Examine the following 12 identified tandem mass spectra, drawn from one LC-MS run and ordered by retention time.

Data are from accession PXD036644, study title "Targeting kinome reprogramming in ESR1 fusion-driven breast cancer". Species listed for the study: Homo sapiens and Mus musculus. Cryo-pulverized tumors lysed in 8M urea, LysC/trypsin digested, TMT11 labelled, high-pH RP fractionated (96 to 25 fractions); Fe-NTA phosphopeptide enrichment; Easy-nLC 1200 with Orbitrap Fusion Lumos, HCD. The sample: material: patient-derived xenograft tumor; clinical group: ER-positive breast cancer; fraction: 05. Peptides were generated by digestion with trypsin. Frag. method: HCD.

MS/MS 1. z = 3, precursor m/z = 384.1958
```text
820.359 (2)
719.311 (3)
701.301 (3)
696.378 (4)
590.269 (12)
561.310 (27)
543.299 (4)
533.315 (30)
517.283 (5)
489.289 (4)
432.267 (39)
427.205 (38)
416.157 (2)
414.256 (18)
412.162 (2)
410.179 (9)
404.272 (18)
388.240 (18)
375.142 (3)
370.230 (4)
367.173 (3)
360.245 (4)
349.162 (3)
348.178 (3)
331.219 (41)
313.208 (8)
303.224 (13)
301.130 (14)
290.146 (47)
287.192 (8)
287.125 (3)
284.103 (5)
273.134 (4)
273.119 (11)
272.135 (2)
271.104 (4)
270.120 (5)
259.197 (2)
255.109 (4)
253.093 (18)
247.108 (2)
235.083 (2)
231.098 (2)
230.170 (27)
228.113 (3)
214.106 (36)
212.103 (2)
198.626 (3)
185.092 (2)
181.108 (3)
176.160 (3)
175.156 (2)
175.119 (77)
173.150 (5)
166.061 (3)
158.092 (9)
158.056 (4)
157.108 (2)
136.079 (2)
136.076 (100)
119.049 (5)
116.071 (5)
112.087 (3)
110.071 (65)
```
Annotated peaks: 110.071 is imm. H | 112.087 is imm. R-NH3 | 136.076 is imm. Y | 157.108 is y1-H2O+ | 158.092 is y1-NH3+ | 175.119 is y1+ | 214.106 is y3++ | 230.170 is intact tag | 231.098 is int(TE) | 253.093 is int(HD) | 272.135 is y2-H2O+ | 273.119 is y2-NH3+ | 273.134 is int(YH-CO) | 287.125 is y4-NH3++ | 290.146 is y2+ | 301.130 is int(YH) | 303.224 is a1+ | 331.219 is b1+ | 404.272 is a2+ | 410.179 is y3-NH3+ | 414.256 is b2-H2O+ | 416.157 is int(YHD) | 427.205 is y3+ | 432.267 is b2+ | 533.315 is a3+ | 543.299 is b3-H2O+ | 561.310 is b3+ | 590.269 is y4+ | 701.301 is y5-H2O+ | 719.311 is y5+ | 820.359 is y6+
Match: [TMT6plex]-TTEYHDR [fairly high, 90%]
Bonds covered: 6 of 6
Stretches of unproven order: none

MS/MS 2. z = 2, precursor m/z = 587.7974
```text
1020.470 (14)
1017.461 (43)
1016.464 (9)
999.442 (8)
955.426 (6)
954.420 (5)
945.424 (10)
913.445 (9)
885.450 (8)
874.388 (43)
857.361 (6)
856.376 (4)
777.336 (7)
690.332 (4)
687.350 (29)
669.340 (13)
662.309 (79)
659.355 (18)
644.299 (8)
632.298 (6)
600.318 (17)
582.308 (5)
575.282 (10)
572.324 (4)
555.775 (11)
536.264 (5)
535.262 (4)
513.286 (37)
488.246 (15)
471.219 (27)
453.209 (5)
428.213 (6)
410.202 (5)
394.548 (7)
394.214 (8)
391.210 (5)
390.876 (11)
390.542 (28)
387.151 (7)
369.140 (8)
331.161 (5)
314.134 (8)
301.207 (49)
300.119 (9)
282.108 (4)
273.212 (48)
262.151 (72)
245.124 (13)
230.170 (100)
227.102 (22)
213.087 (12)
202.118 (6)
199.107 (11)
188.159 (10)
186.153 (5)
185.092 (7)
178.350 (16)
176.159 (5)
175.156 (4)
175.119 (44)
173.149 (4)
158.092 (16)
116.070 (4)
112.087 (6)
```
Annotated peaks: 112.087 is imm. R-NH3 | 158.092 is y1-NH3+ | 175.119 is y1+ | 185.092 is int(SP) | 199.107 is int(PE-CO) | 213.087 is int(PD) | 227.102 is int(PE) | 230.170 is intact tag | 245.124 is y2-NH3+ | 262.151 is y2+ | 273.212 is a1+ | 282.108 is int(PDS-H2O) | 300.119 is int(PDS) | 301.207 is b1+ | 314.134 is int(SPE) | 387.151 is int(PDSS) | 471.219 is y4-NH3+ | 488.246 is y4+ | 513.286 is b3+ | 572.324 is a4+ | 575.282 is y5+ | 582.308 is b4-H2O+ | 600.318 is b4+ | 644.299 is y6-H2O+ | 659.355 is a5+ | 662.309 is y6+ | 669.340 is b5-H2O+ | 687.350 is b5+ | 777.336 is y7+ | 856.376 is y8-H2O+ | 857.361 is y8-NH3+ | 874.388 is y8+ | 885.450 is a7+ | 913.445 is b7+
Match: [TMT6plex]-APDSSPESR [high, 99%]
Bonds covered: 7 of 8
Stretches of unproven order: P6-E7

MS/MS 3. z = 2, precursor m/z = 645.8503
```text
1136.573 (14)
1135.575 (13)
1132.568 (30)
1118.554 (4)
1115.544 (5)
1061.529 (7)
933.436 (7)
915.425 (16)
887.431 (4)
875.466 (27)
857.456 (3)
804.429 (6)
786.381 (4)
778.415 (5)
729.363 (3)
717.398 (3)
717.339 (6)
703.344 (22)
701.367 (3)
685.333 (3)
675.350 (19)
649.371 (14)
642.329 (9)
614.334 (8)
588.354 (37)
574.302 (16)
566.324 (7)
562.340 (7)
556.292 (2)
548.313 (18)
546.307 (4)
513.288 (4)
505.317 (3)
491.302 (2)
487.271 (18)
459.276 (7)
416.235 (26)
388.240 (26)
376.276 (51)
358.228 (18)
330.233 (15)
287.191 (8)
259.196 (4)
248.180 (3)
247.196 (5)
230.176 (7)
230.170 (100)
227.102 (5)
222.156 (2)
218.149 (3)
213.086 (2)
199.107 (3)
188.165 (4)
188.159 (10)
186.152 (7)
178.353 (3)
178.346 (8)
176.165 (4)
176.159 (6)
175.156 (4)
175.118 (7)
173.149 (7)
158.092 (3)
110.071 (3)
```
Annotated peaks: 230.170 is intact tag | 259.196 is a1+ | 287.191 is b1+ | 376.276 is y1+ | 388.240 is a2+ | 416.235 is b2+ | 505.317 is y2+ | 513.288 is b3+ | 562.340 is y3+ | 614.334 is a4+ | 642.329 is b4+ | 649.371 is y4+ | 701.367 is a5+ | 729.363 is b5+ | 778.415 is y5+ | 786.381 is b6+ | 857.456 is y6-H2O+ | 875.466 is y6+ | 887.431 is a7+ | 915.425 is b7+
Match: [TMT6plex]-GEPESGEK[TMT6plex] [high, 99%]
Bonds covered: 7 of 7
Stretches of unproven order: none

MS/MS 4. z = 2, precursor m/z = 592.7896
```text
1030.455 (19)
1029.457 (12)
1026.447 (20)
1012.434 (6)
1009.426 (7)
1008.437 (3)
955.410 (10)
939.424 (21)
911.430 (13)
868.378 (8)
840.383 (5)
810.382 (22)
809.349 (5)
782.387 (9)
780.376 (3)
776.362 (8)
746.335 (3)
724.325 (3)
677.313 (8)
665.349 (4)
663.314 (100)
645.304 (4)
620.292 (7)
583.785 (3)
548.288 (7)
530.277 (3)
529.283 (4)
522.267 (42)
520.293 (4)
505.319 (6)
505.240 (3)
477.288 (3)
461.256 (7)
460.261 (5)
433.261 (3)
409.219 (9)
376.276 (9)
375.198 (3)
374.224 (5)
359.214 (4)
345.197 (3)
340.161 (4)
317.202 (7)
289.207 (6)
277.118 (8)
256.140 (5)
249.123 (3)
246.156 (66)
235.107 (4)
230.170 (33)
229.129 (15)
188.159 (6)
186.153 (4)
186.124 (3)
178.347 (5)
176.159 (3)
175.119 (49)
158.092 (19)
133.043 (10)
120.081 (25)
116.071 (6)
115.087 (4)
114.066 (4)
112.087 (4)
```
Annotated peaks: 112.087 is imm. R-NH3 | 120.081 is imm. F | 158.092 is y1-NH3+ | 175.119 is y1+ | 229.129 is y2-NH3+ | 230.170 is intact tag | 246.156 is y2+ | 249.123 is int(FE-CO) | 277.118 is int(FE) | 289.207 is a1+ | 317.202 is b1+ | 374.224 is b2+ | 375.198 is y3+ | 433.261 is a3+ | 461.256 is b3+ | 505.240 is y4-NH3+ | 520.293 is a4+ | 522.267 is y4+ | 530.277 is b4-H2O+ | 548.288 is b4+ | 583.785 is precursor-H2O++ | 645.304 is b5-H2O+ | 663.314 is b5+ | 724.325 is y6+ | 782.387 is a6+ | 810.382 is b6+ | 868.378 is y8+ | 911.430 is a7+ | 939.424 is b7+
Match: [TMT6plex]-SGSSDFEAR [high, 99%]
Bonds covered: 8 of 8
Stretches of unproven order: none

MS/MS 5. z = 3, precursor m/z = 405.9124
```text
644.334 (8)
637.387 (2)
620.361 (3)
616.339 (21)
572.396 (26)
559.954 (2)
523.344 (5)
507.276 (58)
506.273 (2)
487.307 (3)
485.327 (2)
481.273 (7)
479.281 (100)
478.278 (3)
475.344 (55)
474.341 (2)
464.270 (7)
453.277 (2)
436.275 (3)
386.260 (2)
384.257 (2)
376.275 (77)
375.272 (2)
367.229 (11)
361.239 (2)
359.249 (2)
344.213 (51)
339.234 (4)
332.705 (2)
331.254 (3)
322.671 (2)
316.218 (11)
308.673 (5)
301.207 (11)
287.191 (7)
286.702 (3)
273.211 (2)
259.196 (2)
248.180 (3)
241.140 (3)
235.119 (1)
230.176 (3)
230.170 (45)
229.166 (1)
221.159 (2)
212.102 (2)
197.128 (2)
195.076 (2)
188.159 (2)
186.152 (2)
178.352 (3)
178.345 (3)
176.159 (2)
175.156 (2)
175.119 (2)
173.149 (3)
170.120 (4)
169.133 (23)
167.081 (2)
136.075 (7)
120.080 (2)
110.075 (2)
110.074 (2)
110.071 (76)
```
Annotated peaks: 110.071 is imm. H | 136.075 is imm. Y | 169.133 is int(PV-CO) | 197.128 is int(PV) | 230.170 is intact tag | 235.119 is int(HP) | 259.196 is a1+ | 286.702 is y3++ | 287.191 is b1+ | 316.218 is a2+ | 322.671 is b4++ | 344.213 is b2+ | 359.249 is y1-NH3+ | 376.275 is y1+ | 475.344 is y2+ | 479.281 is a3+ | 507.276 is b3+ | 572.396 is y3+ | 616.339 is a4+ | 644.334 is b4+
Match: [TMT6plex]-GGYHPVK[TMT6plex] [high, 98%]
Bonds covered: 6 of 6
Stretches of unproven order: none

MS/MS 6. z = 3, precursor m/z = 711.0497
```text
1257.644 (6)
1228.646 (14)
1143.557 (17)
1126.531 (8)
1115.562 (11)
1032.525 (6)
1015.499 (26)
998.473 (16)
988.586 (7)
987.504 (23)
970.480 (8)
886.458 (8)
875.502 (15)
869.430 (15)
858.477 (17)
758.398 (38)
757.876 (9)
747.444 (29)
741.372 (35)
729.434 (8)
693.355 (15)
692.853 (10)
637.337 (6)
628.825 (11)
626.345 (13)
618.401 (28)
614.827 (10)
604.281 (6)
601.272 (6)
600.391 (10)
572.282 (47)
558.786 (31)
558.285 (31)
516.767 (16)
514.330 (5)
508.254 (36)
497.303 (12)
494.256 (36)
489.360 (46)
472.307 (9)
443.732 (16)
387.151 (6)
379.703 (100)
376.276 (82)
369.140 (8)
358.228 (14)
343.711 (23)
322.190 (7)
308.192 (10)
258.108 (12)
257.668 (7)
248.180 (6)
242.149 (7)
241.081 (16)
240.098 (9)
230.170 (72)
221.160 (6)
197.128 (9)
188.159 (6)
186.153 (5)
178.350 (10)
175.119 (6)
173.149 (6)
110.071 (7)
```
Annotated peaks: 230.170 is intact tag | 240.098 is int(QE-H2O) | 242.149 is int(QL) | 257.668 is b2++ | 258.108 is int(QE) | 322.190 is b3++ | 358.228 is b1+ | 369.140 is int(QEE-H2O) | 376.276 is y1+ | 379.703 is b4++ | 387.151 is int(QEE) | 443.732 is b5++ | 489.360 is y2+ | 497.303 is b2-NH3+ | 508.254 is b6++ | 514.330 is b2+ | 572.282 is b7++ | 600.391 is y3-H2O+ | 618.401 is y3+ | 626.345 is b3-NH3+ | 628.825 is b8++ | 692.853 is b9++ | 693.355 is b9++ isotope | 729.434 is y4-H2O+ | 741.372 is b4-NH3+ | 747.444 is y4+ | 758.398 is b4+ | 858.477 is y5-NH3+ | 869.430 is b5-NH3+ | 875.502 is y5+ | 886.458 is b5+ | 987.504 is a6+ | 988.586 is y6+ | 998.473 is b6-NH3+ | 1015.499 is b6+ | 1115.562 is a7+ | 1126.531 is b7-NH3+ | 1143.557 is b7+
Match: [TMT6plex]-QREDQEQLQEEIK[TMT6plex] [high, 99%]
Bonds covered: 12 of 12
Stretches of unproven order: none

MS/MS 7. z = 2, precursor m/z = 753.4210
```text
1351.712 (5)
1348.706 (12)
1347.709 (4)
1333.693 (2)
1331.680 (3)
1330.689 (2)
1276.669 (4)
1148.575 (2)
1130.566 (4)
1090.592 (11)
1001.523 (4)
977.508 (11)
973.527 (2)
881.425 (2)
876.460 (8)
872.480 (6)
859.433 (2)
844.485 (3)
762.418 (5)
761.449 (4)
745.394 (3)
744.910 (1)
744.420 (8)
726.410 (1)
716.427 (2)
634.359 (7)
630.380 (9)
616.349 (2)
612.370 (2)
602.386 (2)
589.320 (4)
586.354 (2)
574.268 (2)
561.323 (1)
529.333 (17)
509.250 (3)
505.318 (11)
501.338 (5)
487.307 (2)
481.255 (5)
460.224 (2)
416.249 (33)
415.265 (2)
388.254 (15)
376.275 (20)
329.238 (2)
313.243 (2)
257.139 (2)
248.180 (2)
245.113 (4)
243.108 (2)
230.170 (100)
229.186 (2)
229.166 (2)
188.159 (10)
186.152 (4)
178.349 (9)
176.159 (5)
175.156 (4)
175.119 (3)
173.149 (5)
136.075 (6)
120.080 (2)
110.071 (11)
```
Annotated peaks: 230.170 is intact tag | 243.108 is int(NQ) | 376.275 is y1+ | 388.254 is a1+ | 416.249 is b1+ | 487.307 is y2-H2O+ | 501.338 is a2+ | 505.318 is y2+ | 529.333 is b2+ | 602.386 is a3+ | 612.370 is b3-H2O+ | 616.349 is y3-H2O+ | 630.380 is b3+ | 634.359 is y3+ | 716.427 is a4+ | 726.410 is b4-H2O+ | 744.420 is b4+ | 744.910 is precursor-NH3++ | 745.394 is y4-NH3+ | 762.418 is y4+ | 844.485 is a5+ | 859.433 is y5-NH3+ | 872.480 is b5+ | 876.460 is y5+ | 973.527 is a6+ | 977.508 is y6+ | 1001.523 is b6+ | 1090.592 is y7+ | 1130.566 is b7+
Match: [TMT6plex]-WLTNQEEK[TMT6plex] [high, 99%]
Bonds covered: 7 of 7
Stretches of unproven order: none

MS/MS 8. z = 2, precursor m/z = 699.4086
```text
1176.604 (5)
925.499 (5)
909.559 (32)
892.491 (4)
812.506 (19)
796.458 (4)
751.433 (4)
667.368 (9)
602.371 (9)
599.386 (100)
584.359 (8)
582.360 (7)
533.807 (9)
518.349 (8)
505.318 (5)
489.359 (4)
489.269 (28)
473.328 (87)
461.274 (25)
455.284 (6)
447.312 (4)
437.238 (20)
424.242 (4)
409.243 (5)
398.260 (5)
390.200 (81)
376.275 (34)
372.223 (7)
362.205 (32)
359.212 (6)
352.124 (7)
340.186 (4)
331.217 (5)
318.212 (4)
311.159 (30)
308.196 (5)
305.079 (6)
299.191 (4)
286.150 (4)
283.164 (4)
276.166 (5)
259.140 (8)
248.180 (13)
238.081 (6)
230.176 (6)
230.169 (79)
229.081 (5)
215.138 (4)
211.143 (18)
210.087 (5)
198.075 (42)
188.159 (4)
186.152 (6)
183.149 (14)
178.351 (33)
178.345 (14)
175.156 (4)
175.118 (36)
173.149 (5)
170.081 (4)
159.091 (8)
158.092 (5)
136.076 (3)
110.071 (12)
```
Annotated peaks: 230.169 is intact tag | 308.196 is int(PPL) | 340.186 is int(PLE) | 362.205 is a1+ | 376.275 is y1+ | 390.200 is b1+ | 437.238 is int(PPLE) | 455.284 is y6++ | 461.274 is a2+ | 473.328 is y2+ | 489.269 is b2+ | 584.359 is y3-H2O+ | 602.371 is y3+ | 796.458 is b5+ | 812.506 is y5+ | 909.559 is y6+ | 925.499 is b6+
Match: [TMT6plex]-C[Carbamidomethyl]VPPLEPK[TMT6plex] [fairly high, 90%]
Bonds covered: 6 of 7
Stretches of unproven order: P4-L5

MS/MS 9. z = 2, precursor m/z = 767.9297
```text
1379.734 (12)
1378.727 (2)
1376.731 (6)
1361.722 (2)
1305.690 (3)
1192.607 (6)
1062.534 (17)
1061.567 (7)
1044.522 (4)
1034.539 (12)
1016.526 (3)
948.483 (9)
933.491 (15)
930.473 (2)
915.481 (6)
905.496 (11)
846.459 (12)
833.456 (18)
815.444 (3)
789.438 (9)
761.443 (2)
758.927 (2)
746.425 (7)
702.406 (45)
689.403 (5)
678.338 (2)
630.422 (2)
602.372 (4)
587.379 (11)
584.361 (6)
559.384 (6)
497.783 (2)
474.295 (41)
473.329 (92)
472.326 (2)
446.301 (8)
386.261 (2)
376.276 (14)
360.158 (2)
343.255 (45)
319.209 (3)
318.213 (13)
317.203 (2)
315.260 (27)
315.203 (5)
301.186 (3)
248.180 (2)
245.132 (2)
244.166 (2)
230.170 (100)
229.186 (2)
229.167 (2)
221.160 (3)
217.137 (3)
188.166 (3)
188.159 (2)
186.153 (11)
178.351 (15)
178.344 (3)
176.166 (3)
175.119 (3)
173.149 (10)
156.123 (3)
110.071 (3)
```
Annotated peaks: 217.137 is int(ML-CO) | 230.170 is intact tag | 245.132 is int(ML) | 315.260 is a1+ | 343.255 is b1+ | 360.158 is int(MLD) | 376.276 is y1+ | 446.301 is a2+ | 473.329 is y2+ | 474.295 is b2+ | 559.384 is a3+ | 584.361 is y3-H2O+ | 587.379 is b3+ | 602.372 is y3+ | 689.403 is y4+ | 702.406 is b4+ | 746.425 is y5+ | 758.927 is precursor-H2O++ | 761.443 is a5+ | 789.438 is b5+ | 815.444 is y6-H2O+ | 833.456 is y6+ | 846.459 is b6+ | 905.496 is a7+ | 915.481 is b7-H2O+ | 930.473 is y7-H2O+ | 933.491 is b7+ | 948.483 is y7+ | 1034.539 is a8+ | 1044.522 is b8-H2O+ | 1061.567 is y8+ | 1062.534 is b8+ | 1192.607 is y9+
Match: [TMT6plex]-LMLDSGSEPK[TMT6plex] [high, 99%]
Bonds covered: 9 of 9
Stretches of unproven order: none

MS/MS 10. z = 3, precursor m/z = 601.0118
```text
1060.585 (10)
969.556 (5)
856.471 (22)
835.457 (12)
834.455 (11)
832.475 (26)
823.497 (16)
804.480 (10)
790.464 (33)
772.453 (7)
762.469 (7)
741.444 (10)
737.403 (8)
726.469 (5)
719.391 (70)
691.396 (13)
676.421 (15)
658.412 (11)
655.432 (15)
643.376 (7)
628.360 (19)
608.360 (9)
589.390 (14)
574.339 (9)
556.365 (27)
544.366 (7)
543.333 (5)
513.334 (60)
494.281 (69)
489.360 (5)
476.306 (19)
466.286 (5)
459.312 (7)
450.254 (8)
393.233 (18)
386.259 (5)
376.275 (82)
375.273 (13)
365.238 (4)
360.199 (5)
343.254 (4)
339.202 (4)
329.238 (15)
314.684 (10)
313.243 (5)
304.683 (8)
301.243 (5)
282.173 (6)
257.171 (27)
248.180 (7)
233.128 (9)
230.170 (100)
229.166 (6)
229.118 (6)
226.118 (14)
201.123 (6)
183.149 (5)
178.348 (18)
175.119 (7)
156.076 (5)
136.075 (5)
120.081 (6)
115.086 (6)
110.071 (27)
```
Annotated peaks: 110.071 is imm. H | 136.075 is imm. Y | 201.123 is int(ID-CO) | 226.118 is int(PQ) | 229.118 is int(ID) | 230.170 is intact tag | 257.171 is y2++ | 314.684 is y3++ | 339.202 is int(PQL) | 365.238 is a1+ | 376.275 is y1+ | 393.233 is b1+ | 466.286 is a2+ | 494.281 is b2+ | 513.334 is y2+ | 628.360 is y3+ | 691.396 is a4+ | 719.391 is b4+ | 741.444 is y4+ | 804.480 is a5+ | 832.475 is b5+ | 856.471 is y5+ | 969.556 is y6+ | 1060.585 is b7+
Match: [TMT6plex]-YTPQLIDLDHK[TMT6plex] [high, 99%]
Bonds covered: 9 of 10
Stretches of unproven order: P3-Q4

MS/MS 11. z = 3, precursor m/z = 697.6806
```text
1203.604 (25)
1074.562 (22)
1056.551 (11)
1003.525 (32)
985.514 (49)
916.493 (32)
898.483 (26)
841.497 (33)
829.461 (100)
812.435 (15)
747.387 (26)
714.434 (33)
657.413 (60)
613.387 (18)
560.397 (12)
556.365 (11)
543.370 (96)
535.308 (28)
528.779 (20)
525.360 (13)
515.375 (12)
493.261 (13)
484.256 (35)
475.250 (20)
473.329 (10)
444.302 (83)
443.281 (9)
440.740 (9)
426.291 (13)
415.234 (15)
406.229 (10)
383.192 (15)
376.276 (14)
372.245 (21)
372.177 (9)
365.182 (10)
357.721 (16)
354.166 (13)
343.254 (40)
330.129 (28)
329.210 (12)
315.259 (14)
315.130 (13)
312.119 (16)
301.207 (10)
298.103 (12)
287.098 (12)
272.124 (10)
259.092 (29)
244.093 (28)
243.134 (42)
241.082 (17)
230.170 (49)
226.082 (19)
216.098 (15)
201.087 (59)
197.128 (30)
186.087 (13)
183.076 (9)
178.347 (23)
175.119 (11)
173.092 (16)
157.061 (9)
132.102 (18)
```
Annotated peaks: 132.102 is y1+ | 173.092 is int(AE-CO) | 183.076 is int(AE-H2O) | 186.087 is int(AN) | 201.087 is int(AE) | 216.098 is int(NE-CO) | 226.082 is int(NE-H2O) | 230.170 is intact tag | 241.082 is int(EE-H2O) | 243.134 is y2-H2O+ | 244.093 is int(NE) | 259.092 is int(EE) | 272.124 is int(AEA) | 287.098 is int(NGD) | 312.119 is int(EAE-H2O) | 315.130 is int(ANE) | 315.259 is a1+ | 330.129 is int(EAE) | 343.254 is b1+ | 354.166 is int(EEL-H2O) | 372.177 is int(EEL) | 426.291 is b2-H2O+ | 444.302 is b2+ | 515.375 is a3+ | 525.360 is b3-H2O+ | 543.370 is b3+ | 657.413 is b4+ | 714.434 is b5+ | 812.435 is b6-NH3+ | 829.461 is b6+ | 898.483 is b7-H2O+ | 916.493 is b7+ | 985.514 is b8-H2O+ | 1003.525 is b8+ | 1056.551 is b9-H2O+ | 1074.562 is b9+ | 1203.604 is b10+
Match: [TMT6plex]-ITVNGDSSAEAEELANEI [high, 99%]
Bonds covered: 11 of 17
Stretches of unproven order: A11-E17

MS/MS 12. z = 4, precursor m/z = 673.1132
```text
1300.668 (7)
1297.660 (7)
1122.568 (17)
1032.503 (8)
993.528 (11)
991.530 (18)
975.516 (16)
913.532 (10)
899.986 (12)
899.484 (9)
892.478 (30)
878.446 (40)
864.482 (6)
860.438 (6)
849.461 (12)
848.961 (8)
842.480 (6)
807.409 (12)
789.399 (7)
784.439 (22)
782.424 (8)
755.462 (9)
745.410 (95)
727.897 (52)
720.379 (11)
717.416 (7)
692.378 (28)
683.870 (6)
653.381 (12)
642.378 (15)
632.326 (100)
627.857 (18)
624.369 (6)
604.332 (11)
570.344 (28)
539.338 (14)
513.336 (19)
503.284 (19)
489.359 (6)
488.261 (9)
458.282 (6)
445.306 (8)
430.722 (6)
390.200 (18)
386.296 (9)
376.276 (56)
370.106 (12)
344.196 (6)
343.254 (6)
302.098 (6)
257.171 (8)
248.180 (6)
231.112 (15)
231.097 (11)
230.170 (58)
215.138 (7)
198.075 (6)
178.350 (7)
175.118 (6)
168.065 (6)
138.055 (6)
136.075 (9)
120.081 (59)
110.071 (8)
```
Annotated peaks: 120.081 is imm. F | 136.075 is imm. Y | 230.170 is intact tag | 231.097 is int(TE) | 376.276 is y1+ | 390.200 is b1+ | 503.284 is b2+ | 539.338 is y2+ | 570.344 is y5++ | 604.332 is a3+ | 627.857 is y6++ | 632.326 is b3+ | 653.381 is y3+ | 683.870 is y7-NH3++ | 692.378 is y7++ | 717.416 is a4+ | 727.897 is y8++ | 745.410 is b4+ | 782.424 is y4+ | 784.439 is y9++ | 848.961 is y10++ | 849.461 is y10++ isotope | 864.482 is a5+ | 892.478 is b5+ | 899.484 is y11++ | 899.986 is y11++ isotope | 975.516 is b6-H2O+ | 993.528 is b6+ | 1122.568 is b7+
Match: [TMT6plex]-C[Carbamidomethyl]LELFTELAEDK[TMT6plex]ENYK[TMT6plex] [high, 99%]
Bonds covered: 15 of 15
Stretches of unproven order: none